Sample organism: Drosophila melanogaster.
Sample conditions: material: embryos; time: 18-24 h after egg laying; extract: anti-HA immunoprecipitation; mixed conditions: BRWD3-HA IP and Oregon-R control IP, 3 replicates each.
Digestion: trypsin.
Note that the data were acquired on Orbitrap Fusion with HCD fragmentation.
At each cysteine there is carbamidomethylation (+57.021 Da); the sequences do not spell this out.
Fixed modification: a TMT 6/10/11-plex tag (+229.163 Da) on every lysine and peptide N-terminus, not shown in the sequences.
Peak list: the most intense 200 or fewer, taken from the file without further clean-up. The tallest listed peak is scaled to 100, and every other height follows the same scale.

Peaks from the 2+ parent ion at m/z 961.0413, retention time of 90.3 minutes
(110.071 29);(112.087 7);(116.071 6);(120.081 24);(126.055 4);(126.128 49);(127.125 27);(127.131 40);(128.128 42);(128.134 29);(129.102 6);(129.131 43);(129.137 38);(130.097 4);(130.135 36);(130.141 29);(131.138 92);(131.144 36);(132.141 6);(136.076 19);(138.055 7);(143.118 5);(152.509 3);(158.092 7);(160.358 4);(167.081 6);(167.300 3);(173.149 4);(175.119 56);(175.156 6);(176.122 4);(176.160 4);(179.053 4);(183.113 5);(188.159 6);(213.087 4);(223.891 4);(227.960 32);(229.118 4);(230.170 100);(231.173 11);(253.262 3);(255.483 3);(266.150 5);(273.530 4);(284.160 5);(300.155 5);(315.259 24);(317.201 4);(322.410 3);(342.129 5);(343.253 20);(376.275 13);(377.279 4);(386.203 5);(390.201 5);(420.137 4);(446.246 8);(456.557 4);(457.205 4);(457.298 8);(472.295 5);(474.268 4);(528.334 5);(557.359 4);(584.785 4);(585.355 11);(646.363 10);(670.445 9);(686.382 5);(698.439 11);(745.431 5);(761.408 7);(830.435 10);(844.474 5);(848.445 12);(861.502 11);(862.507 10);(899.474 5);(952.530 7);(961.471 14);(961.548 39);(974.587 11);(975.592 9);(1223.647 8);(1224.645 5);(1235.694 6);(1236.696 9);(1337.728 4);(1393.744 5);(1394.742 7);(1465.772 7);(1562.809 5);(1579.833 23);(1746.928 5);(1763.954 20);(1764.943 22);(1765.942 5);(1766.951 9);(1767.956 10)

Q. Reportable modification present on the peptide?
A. No, there is none to report.

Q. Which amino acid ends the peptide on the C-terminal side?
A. R (arginine).

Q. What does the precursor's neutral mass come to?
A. It comes to 1920.068 Da, via (m/z − 1.00728) × 2.

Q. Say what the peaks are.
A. y1 at 175.119, y6 at 686.382, y10 at 1223.647, y12 at 1393.744, b1 at 343.253, b2 at 457.298, b3 at 528.334, b4 at 585.355, b5 at 698.439, b6 at 861.502, b7 at 974.587, b9 at 1235.694, y1-17 at 158.092, y3-17 at 386.203, b6-17 at 844.474, a1 at 315.259, a4 at 557.359, a5 at 670.445, p-17^2 at 952.530, int PSV-18 at 266.150, int PSV at 284.160, R-17 immonium at 112.087, F immonium at 120.081, Y immonium at 136.076, whole tag at 230.170, reporter ion at 126.128, reporter ion at 127.125, reporter ion at 127.131, reporter ion at 128.128, reporter ion at 128.134, reporter ion at 129.131, reporter ion at 129.137, reporter ion at 130.135, reporter ion at 130.141, reporter ion at 131.138, reporter ion at 131.144, reporter ion isotope at 132.141, y1 isotope at 176.122, whole tag isotope at 231.173, b6 isotope at 862.507, b7 isotope at 975.592, y10 isotope at 1224.645, b9 isotope at 1236.696, y12 isotope at 1394.742

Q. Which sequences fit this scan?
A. INAGIYIFNPSVLDR
Est. probability: 0.99

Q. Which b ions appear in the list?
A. b1, b2, b3, b4, b5, b6, b7 and b9.

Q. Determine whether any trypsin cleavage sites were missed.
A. Missed sites: 0.

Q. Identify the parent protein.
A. Mannose-1-phosphate guanylyltransferase catalytic subunit beta (Gmppb, Q7JZB4), residues 180 to 194.

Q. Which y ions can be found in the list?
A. y1, y6, y10 and y12.